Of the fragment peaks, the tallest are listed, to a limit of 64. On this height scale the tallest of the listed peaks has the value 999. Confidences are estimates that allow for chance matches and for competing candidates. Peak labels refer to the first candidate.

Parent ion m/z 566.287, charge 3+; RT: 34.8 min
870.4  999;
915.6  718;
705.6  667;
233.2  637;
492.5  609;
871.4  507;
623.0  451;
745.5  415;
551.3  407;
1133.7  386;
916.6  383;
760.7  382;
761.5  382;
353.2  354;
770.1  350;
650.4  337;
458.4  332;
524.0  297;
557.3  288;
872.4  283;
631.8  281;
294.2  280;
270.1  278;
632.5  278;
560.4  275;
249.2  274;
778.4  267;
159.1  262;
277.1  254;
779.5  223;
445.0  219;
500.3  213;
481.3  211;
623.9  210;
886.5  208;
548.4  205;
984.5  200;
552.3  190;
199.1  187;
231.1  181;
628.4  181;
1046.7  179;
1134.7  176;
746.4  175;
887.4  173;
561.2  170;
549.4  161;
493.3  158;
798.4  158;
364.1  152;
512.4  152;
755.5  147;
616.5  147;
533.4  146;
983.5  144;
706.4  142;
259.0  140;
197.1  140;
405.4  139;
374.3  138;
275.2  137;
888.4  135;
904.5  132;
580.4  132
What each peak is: {"275.2": "y2 +KK", "374.3": "y3 +V", "616.5": "y5 +EI", "745.5": "y6 +E", "915.6": "y8 +GL", "458.4": "y8++", "1046.7": "y9 +M", "524.0": "y9++", "1133.7": "y10 +S", "631.8": "y11++ +E", "705.6": "y12++ +F", "770.1": "y13++ +E", "159.1": "b2 +GT", "270.1": "b3-H2O", "560.4": "precursor-H2O+++", "746.4": "y6 iso1", "916.6": "y8 iso1", "1134.7": "y10 iso1"}
Peptide: GTEFESMGLEEIVKK
Conf.: 0.99
Modified residues: none | Elemental formula: C74H121N17O26S | Bond coverage: 10 of 14 | Precursor neutral mass: 1695.839 Da

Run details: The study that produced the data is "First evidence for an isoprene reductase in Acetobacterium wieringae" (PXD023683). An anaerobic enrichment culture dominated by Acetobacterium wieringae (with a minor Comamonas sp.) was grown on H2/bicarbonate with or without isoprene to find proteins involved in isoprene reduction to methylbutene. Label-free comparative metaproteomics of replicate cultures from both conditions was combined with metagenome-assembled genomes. Recorded for this sample: organism: enrichment culture (Acetobacterium wieringae and Comamonas sp.); material: cells; medium: H2/bicarbonate minimal medium; treatment: no isoprene; time: 10 days. The proteins had been digested by trypsin. Instrument and fragmentation method: Orbitrap Fusion Lumos, HCD. The fragment scans are low resolution (about ±0.5 m/z).